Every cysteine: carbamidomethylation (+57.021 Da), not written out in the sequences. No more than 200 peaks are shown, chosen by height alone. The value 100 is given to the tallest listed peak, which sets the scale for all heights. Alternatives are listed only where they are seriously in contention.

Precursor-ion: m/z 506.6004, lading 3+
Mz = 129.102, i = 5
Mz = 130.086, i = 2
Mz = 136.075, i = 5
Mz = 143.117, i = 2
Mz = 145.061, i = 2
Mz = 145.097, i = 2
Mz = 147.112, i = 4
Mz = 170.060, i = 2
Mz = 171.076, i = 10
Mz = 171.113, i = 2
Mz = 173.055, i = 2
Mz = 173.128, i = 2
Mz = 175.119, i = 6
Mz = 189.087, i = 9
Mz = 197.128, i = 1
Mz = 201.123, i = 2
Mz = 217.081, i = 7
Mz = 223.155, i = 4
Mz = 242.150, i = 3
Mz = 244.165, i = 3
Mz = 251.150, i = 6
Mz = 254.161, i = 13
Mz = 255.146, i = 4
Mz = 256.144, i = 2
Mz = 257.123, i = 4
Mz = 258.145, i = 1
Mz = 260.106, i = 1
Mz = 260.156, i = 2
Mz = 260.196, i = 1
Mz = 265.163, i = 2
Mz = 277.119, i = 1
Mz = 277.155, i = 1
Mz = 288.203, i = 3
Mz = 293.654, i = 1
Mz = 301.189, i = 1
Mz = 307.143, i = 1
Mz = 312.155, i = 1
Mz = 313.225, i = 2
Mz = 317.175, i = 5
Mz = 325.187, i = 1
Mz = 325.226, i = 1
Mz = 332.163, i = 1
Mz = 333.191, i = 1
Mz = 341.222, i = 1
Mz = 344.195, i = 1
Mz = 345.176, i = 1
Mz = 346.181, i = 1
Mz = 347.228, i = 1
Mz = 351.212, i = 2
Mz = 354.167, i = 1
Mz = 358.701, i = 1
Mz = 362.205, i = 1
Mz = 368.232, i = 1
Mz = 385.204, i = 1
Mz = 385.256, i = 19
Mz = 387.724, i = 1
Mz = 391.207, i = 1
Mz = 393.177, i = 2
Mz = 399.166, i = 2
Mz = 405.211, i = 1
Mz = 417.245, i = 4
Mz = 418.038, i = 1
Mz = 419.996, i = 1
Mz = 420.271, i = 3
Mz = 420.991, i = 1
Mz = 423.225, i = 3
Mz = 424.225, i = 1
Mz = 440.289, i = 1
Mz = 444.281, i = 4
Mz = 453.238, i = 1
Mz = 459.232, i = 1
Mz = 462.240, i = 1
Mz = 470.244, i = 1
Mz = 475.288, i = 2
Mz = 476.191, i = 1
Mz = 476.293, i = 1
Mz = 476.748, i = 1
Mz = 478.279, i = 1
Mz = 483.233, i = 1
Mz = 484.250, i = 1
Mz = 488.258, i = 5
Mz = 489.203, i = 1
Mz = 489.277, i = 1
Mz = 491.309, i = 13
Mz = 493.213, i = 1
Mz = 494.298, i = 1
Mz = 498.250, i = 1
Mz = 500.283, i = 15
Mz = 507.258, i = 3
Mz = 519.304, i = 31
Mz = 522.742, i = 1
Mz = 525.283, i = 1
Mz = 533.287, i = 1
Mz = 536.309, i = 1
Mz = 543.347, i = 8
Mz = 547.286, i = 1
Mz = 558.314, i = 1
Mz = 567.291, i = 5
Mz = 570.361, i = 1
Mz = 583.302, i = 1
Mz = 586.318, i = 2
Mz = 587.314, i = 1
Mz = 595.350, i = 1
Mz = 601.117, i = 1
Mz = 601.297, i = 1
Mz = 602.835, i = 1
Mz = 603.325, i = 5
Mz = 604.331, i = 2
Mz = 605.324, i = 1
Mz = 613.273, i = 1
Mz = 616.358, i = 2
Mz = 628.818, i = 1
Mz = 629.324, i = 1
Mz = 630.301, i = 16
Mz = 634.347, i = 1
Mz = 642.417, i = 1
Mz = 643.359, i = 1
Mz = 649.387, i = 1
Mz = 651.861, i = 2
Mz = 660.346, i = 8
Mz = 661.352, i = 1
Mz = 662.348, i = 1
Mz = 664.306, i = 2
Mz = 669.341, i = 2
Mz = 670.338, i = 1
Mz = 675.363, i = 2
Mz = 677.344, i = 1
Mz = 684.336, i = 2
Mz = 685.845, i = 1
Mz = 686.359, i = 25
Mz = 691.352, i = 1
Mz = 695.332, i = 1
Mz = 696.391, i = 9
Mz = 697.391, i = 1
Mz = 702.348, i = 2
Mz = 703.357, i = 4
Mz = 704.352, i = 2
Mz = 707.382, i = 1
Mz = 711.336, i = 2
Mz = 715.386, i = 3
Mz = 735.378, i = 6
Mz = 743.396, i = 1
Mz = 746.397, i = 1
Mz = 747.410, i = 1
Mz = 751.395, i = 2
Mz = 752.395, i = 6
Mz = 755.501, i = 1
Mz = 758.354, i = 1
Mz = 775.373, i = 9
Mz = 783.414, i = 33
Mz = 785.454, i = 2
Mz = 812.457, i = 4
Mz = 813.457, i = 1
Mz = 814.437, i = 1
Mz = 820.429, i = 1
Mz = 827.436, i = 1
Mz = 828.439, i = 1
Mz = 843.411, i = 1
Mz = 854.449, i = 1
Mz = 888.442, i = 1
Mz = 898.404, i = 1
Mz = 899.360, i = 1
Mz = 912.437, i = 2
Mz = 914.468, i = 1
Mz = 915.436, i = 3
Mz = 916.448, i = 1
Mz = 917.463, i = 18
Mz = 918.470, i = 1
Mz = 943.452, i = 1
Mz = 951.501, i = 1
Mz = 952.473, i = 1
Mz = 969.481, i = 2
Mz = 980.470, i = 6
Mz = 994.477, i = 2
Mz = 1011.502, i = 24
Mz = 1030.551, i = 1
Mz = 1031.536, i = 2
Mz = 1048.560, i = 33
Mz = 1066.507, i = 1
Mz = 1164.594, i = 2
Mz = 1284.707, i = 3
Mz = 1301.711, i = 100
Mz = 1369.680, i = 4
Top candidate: no confident match
Observed mass: 1516.779 Da

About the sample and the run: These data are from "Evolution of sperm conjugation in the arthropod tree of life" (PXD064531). The sample: organism: Cuerna striata; material: spermatostyles (pooled from several males); extract: SDS-PAGE gel slice, in-gel tryptic digest; fraction: gel slice 4. The protein sample was treated with trypsin for digestion. Instrument: Orbitrap Fusion Lumos.